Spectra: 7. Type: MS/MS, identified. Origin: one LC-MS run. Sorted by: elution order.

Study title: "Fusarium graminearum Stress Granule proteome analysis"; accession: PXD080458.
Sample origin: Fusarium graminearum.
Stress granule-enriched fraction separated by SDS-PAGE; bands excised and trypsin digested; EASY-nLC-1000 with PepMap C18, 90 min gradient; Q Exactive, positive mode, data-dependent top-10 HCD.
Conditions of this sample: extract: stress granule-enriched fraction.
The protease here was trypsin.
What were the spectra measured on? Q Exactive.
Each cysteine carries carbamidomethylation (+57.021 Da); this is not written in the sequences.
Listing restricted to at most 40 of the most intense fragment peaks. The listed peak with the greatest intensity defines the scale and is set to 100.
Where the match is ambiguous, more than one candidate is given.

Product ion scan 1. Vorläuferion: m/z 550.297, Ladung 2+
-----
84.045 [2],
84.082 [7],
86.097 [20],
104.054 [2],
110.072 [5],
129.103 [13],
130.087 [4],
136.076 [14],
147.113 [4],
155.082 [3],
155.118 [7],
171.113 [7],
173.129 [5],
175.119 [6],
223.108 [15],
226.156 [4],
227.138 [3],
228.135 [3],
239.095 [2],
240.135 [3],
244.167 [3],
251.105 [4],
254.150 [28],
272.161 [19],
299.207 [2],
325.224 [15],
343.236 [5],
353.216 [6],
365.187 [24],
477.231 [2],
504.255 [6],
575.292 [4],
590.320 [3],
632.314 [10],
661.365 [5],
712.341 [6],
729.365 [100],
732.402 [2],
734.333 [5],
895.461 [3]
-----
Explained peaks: y8 729.365 | b3-H2O 254.150 | y8²⁺ 365.187 | immonium L/I 86.097 | b3 272.161 | y7 632.314 | b2 171.113 | b4-H2O 353.216 | y8-NH3 712.341 | y1 175.119 | y5 504.255 | y6 575.292 | int PG 155.082 | a3 244.167 | immonium Q-NH3 84.045
Proposed peptide: LGTVPGAGGSQR (near certain)
Chemical formula: C45H78N16O16; Bond coverage: 7 of 11

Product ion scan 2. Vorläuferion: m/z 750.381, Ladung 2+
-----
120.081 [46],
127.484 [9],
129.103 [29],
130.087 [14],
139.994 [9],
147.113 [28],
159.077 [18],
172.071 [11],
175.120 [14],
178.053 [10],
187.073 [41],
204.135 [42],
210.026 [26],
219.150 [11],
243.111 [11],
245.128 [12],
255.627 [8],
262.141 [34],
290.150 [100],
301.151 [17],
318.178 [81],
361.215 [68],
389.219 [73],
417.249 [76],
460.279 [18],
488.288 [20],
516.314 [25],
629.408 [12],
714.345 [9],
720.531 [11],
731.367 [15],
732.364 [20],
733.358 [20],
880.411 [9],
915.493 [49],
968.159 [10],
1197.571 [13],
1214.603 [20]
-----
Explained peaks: y3 318.178 | y4 417.249 | y9 915.493 | y2 204.135 | b2 187.073 | y1-H2O 129.103 | y1 147.113 | y5 516.314 | y12 1214.603 | a2 159.077 | y3-NH3 301.151 | y1-NH3 130.087 | y12-NH3 1197.571 | y6 629.408 | int NQ 243.111 | int GN 172.071
Proposed peptide: GEVGNQGNDLVVNGK (very likely)
Chemical formula: C61H102N20O24; Bond coverage: 9 of 14

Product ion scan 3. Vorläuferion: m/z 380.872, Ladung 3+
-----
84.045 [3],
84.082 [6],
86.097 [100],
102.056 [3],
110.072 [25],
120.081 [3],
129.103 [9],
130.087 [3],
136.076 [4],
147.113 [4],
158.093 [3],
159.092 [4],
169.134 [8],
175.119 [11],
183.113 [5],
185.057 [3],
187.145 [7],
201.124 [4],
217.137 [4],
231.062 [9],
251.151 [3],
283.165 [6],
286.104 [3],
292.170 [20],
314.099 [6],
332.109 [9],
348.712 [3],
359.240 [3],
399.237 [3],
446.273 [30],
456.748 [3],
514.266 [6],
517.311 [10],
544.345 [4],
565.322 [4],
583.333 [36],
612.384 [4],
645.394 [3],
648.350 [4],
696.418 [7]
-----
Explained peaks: immonium L/I 86.097 | y5 583.333 | y4 446.273 | immonium H 110.072 | y5²⁺ 292.170 | y1 175.119 | int DD 231.062 | int DDT 332.109 | y6 696.418 | y9²⁺ 514.266 | int DDT-H2O 314.099 | y5-H2O²⁺ 283.165 | a2 201.124 | y5-H2O 565.322 | y3 359.240 | y6²⁺ 348.712 | int IH 251.151 | y7²⁺ 399.237 | y1-NH3 158.093 | y8²⁺ 456.748
Proposed peptide: LDDTIHSALR (near certain)
Chemical formula: C48H81N15O17; Bond coverage: 8 of 9

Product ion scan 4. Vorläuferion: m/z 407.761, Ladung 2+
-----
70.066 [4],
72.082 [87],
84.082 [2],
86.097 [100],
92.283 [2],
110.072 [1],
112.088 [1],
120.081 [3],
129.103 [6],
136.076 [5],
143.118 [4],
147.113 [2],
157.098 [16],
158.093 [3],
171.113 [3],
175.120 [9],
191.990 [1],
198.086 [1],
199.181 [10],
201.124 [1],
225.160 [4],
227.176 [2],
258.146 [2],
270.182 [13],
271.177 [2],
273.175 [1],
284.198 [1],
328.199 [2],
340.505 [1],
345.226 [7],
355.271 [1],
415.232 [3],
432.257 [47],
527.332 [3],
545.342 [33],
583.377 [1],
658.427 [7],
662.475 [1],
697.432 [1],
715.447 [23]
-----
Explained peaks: immonium L/I 86.097 | immonium V 72.082 | y4 432.257 | y5 545.342 | y7 715.447 | b2 157.098 | b3 270.182 | int LL-CO 199.181 | y1 175.120 | y3 345.226 | y6 658.427 | a2 129.103 | int GL-CO 143.118 | y5-H2O 527.332 | y4-NH3 415.232 | int GL 171.113 | y1-NH3 158.093 | y3-NH3 328.199 | int LL 227.176 | int LSG 258.146 | y2-NH3 271.177 | y5²⁺ 273.175 | int LS 201.124 | int GLL 284.198 | immonium R-NH3 112.088 | y7-H2O 697.432
Proposed peptide: VGLLSGLR (near certain)
Chemical formula: C36H67N11O10; Bond coverage: 6 of 7

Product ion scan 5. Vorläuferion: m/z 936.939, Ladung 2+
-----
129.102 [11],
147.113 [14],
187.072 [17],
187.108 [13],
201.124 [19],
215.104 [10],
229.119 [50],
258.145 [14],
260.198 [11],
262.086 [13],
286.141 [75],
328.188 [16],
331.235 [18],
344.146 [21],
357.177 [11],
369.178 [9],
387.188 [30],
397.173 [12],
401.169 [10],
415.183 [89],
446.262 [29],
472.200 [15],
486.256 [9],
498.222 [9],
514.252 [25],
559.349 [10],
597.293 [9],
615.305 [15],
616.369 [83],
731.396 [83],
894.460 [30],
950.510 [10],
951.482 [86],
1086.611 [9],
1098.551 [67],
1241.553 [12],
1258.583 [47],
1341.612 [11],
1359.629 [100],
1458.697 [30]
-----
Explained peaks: y12 1359.629 | b4 415.183 | y9 951.482 | y6 616.369 | y7 731.396 | b3 286.141 | y10 1098.551 | int VE 229.119 | y11 1258.583 | y8 894.460 | y13 1458.697 | a4 387.188 | y4 446.262 | b5 514.252 | int DVE 344.146 | int VT 201.124 | y3 331.235 | b2 187.072 | int VEV 328.188 | b6 615.305 | y1 147.113 | a3 258.145 | int TC 262.086 | int DV-CO 187.108 | b4-H2O 397.173 | y11-NH3 1241.553 | y1-H2O 129.102 | y12-H2O 1341.612 | y2 260.198 | int GIDA 357.177 | int DGID 401.169 | int DV 215.104 | y5 559.349 | b6-H2O 597.293 | a5 486.256
Proposed peptide: ADVEVTCFGYDGIDAIK (near certain)
Chemical formula: C82H125N19O29S; Bond coverage: 15 of 16

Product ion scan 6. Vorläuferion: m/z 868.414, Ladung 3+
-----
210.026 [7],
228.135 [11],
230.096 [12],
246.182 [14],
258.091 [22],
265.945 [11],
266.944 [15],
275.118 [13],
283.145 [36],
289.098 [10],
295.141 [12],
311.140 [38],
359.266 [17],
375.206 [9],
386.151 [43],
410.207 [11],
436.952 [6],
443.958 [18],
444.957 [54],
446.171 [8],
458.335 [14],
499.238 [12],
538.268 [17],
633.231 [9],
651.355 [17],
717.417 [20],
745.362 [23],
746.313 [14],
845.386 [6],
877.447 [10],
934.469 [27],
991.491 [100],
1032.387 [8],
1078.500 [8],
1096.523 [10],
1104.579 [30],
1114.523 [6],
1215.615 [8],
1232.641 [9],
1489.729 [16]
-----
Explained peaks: y10 991.491 | int PCQ 386.151 | b2 311.140 | a2 283.145 | y11 1104.579 | y9 934.469 | y14²⁺ 745.362 | int PC 258.091 | y7 717.417 | b5 651.355 | b4 538.268 | y3 359.266 | y14 1489.729 | y4 458.335 | y2 246.182 | int PCQL 499.238 | int PC-CO 230.096 | int VQ 228.135 | b3 410.207 | y8 877.447 | b9-H2O 1096.523 | int CQ 289.098 | int FVQ 375.206 | y12 1232.641 | y12-NH3 1215.615 | b9 1114.523
Proposed peptide: YFVQICTTTPCQLGGCGSDVIVK (near certain)
Chemical formula: C112H179N29O36S3; Bond coverage: 14 of 22

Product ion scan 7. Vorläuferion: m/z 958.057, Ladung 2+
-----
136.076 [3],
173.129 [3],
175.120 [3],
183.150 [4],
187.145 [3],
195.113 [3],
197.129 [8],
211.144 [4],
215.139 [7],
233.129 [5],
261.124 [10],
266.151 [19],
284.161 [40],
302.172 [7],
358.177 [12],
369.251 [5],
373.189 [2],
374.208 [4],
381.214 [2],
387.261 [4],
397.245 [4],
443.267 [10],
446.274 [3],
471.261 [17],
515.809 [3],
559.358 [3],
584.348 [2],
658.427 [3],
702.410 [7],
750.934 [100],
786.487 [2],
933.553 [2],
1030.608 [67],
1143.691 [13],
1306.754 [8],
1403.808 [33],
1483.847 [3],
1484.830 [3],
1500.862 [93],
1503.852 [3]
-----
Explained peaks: y13²⁺ 750.934 | y13 1500.862 | y9 1030.608 | b3-H2O 284.161 | y12 1403.808 | int LPPY 471.261 | y10 1143.691 | int PPY 358.177 | int PY 261.124 | b2-H2O 197.129 | y11 1306.754 | b2 215.139 | b3 302.172 | y12²⁺ 702.410 | int PY-CO 233.129 | int PYL 374.208 | int LP 211.144 | int LP-CO 183.150 | b4-H2O 397.245 | y5 559.358 | y6 658.427 | y13-NH3 1483.847 | y4 446.274 | a2 187.145 | immonium Y 136.076 | y1 175.120 | int PP 195.113 | y9²⁺ 515.809 | y7 786.487 | y8 933.553 | int PFQ 373.189
Proposed peptide: ITSLPPYLPFQVISLAR (near certain)
Chemical formula: C92H147N21O23; Bond coverage: 13 of 16